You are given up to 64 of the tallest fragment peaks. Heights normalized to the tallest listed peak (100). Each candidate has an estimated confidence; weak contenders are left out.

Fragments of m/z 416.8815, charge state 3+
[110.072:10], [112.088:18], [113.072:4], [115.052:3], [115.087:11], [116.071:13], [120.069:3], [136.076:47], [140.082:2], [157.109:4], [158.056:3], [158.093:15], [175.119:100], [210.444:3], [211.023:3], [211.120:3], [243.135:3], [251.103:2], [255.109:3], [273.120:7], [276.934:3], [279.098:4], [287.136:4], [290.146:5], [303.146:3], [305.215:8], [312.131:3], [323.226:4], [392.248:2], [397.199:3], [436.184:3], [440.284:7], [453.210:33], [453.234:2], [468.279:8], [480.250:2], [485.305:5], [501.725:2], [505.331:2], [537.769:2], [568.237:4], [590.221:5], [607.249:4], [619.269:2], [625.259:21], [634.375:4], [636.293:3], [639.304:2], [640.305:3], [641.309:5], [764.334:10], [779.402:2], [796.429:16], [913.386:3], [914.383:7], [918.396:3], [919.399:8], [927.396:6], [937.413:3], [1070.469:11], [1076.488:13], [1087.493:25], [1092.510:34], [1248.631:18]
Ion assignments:
Imm-R-NH3	112.09
Imm-Y	136.08
y(1)-H2O	157.11
y(1)-NH3	158.09
y(1)	175.12
int(DY-CO)	251.10
y(2)-NH3	273.12
int(DY)	279.10
y(2)	290.15
intact tag	305.22
y(3)-NH3	436.18
a(1)	440.28
y(3)	453.21
b(1)	468.28
b(5)(2+)	480.25
b(6)(2+)	537.77
y(4)	568.24
y(5)-H2O	607.25
y(5)	625.26
y(6)-NH3	764.33
b(4)-NH3	779.40
b(4)	796.43
parent	1248.63
ID: (+304.21)-YRGDYDR
Confidence in the match: 99%
PTMs: a TMTpro tag on the N-terminus
Calculated monoisotopic mass: 1247.6219 Da
Precursor error: +0.6 ppm
Explained intensity: 59%
From protein: Heterogeneous nuclear ribonucleoprotein U-like protein 2 (HNRNPUL2, Q1KMD3)

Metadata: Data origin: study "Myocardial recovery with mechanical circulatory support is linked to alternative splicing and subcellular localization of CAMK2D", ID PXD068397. Taxonomy: Homo sapiens. Protein cleavage by trypsin. The instrument was Q Exactive HF-X. Fragment peaks have been charge-reduced to 1+ wherever their charge could be determined.